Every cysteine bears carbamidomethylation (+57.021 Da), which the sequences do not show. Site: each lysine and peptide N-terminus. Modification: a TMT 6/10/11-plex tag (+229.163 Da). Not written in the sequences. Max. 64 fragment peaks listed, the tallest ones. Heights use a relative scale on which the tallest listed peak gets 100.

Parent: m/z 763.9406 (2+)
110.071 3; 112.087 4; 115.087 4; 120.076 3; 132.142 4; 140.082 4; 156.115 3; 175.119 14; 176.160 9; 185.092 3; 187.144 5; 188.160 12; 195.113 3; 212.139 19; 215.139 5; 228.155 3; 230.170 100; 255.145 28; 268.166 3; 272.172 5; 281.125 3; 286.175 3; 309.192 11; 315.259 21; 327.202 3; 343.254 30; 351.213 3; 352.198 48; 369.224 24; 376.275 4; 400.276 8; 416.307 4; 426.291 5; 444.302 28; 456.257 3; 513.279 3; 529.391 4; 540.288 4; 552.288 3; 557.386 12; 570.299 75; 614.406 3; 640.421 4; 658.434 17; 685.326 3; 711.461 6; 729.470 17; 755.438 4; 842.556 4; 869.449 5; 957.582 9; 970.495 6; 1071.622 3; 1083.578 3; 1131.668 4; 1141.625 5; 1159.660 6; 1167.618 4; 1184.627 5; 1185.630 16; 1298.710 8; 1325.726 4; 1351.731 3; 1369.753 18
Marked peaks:
| m/z | ion |
|---|---|
| 230.170 | tag ion |
| 570.299 | y(6) |
| 352.198 | y(3)-NH3 |
| 343.254 | b(1) |
| 255.145 | y(2)-NH3 |
| 444.302 | b(2) |
| 369.224 | y(3) |
| 315.259 | a(1) |
| 729.470 | b(5) |
| 658.434 | b(4) |
| 175.119 | y(1) |
| 557.386 | b(3) |
| 957.582 | b(7) |
| 970.495 | y(10) |
| 711.461 | b(5)-H2O |
| 1184.627 | y(12) |
| 426.291 | b(2)-H2O |
| 187.144 | TL-CO internal |
| 272.172 | y(2) |
| 215.139 | TL internal |
| 869.449 | y(9) |
| 640.421 | b(4)-H2O |
| 416.307 | a(2) |
| 529.391 | a(3) |
| 842.556 | b(6) |
| 112.087 | Imm-R-NH3 |
| 268.166 | LTA-H2O internal |
| 1083.578 | y(11) |
| 1071.622 | b(9) |
| 456.257 | y(4) |
| 195.113 | PP internal |
| 685.326 | y(7) |
| 185.092 | SP internal |
| 351.213 | y(3)-H2O |
| 513.279 | y(5) |
| 552.288 | y(6)-H2O |
| 286.175 | LTA internal |
Plausible peptides:
#1 LTLTALDGGSPPR, secure
Mods: only the fixed ones | Molecular formula: C64[13C]4H116N17[15N]O21 | Explained intensity: 75% | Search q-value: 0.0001 | Stretches of unproven order: none

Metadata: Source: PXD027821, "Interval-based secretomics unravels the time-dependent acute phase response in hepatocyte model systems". Organism of origin: Homo sapiens. Recorded for this sample: material: secretome (cell culture supernatant). Proteins were digested with trypsin. The spectra were recorded on Q Exactive.